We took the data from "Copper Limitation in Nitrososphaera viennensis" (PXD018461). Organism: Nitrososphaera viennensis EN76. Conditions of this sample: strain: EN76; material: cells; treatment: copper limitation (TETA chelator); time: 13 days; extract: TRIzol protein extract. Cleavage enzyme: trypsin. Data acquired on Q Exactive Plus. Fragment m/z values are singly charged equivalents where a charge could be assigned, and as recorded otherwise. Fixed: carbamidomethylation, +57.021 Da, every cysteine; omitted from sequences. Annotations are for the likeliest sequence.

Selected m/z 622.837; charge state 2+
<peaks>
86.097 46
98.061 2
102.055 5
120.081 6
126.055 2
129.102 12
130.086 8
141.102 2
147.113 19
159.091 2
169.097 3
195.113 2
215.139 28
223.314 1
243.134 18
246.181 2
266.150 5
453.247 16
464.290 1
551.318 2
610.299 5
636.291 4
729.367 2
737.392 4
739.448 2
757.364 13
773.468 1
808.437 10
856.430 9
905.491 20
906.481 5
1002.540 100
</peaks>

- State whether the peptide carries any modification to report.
  No, there is none to report.

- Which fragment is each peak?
  86.097 imm L/I; 102.055 imm E; 120.081 imm F; 129.102 y1-H2O+; 130.086 y1-NH3+; 141.102 int(PA-CO); 147.113 y1+; 159.091 imm W; 169.097 int(PA); 195.113 int(PP); 215.139 a2+; 243.134 b2+; 246.181 y2+; 266.150 int(PPA); 453.247 y8++; 464.290 y4+; 551.318 y5+; 610.299 int(PPAWSA); 737.392 y6+; 808.437 y7+; 905.491 y8+; 1002.540 y9+

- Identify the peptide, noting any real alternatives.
  1. IEPPAWSAFVK - firm, 99%

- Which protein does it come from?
  Small ribosomal subunit protein eS19 (rps19e, A0A060HNG4), residues 26 to 36.